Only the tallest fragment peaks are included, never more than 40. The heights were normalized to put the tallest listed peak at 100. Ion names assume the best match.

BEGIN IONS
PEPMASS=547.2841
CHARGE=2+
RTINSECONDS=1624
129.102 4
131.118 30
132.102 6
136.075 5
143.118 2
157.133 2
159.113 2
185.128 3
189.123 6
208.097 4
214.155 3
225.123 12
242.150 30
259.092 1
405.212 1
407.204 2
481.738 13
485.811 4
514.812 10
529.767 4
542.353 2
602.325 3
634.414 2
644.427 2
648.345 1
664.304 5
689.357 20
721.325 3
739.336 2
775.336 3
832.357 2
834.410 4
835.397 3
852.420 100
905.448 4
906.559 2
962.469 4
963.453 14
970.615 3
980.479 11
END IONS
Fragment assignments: 132.102 = y1, 189.123 = y2, 602.325 = y5, 689.357 = y6, 852.420 = y7, 980.479 = y8, 242.150 = b2, 405.212 = b3, 648.345 = b5, 905.448 = b7, 962.469 = b8, 481.738 = b8++, 834.410 = y7-H2O, 835.397 = y7-NH3, 963.453 = y8-NH3, 225.123 = b2-NH3, 214.155 = a2, 407.204 = YSR internal, 136.075 = imm Y
Shortlist:
#1 LQYSRQEGL (very strong, 99%)
PTMs: none; Molecular formula: C47H76N14O16; Monoisotopic mass: 1092.5564 Da; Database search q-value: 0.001; Protein: Cell cycle and apoptosis regulator protein 2 (CCAR2, Q8N163); Protein positions: 759-767

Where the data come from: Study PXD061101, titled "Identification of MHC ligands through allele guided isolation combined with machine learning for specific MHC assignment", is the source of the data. Source species: Homo sapiens. The study tests how the acetonitrile concentration used to elute MHC class I ligands from C18 cartridges changes which ligands are recovered, including modified peptides and allele-specific ligands. Immunoprecipitated MHC eluates from one cell line lysate were split and eluted with 5%, 20%, 35%, 50% acetonitrile or a sequential mix. The data also support a new MHC class I ligand prediction algorithm. Conditions of this sample: strain: LP-1; material: cell line MHC class I immunopeptides; extract: sequential acetonitrile elution (mix). No protease was used to prepare these peptides. The instrument was Q Exactive, and the fragmentation method was HCD.